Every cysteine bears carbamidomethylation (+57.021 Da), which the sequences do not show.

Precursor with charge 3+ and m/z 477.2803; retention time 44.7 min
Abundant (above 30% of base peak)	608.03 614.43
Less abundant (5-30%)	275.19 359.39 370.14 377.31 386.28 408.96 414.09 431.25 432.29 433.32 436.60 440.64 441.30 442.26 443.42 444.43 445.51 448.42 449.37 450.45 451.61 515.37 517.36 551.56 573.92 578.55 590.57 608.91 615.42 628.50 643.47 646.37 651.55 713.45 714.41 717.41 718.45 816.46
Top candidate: SKLDAVVAEIEKK - 99%
Calculated mass: 1428.8188 Da | Precursor mass error: +0.2 ppm | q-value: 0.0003 | Protein's organism: Trypanosoma cruzi | Observed mass: 1428.819 Da | Order taken from the database: S1-K2, D4-A5, I10-E11
Peak assignments:
608.03 y11++
614.43 b6
717.41 y6
551.56 y10++
646.37 y5
408.96 y7++
517.36 y4
448.42 b9-H2O++ or y12+++
615.42 b6 iso1
718.45 y6 iso1
713.45 b7
816.46 y7
359.39 y6++
275.19 y2
386.28 y3-H2O
515.37 b5
578.55 b11++
714.41 b7 iso1

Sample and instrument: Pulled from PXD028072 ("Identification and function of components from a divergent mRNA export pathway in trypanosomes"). Sample organism: Trypanosoma cruzi Dm28c. Sample conditions: strain: Dm28c; treatment: pull-down bait TcSub2. Cleaved with trypsin. Which instrument? LTQ Orbitrap XL ETD. Fragment m/z values are accurate only to about 0.5.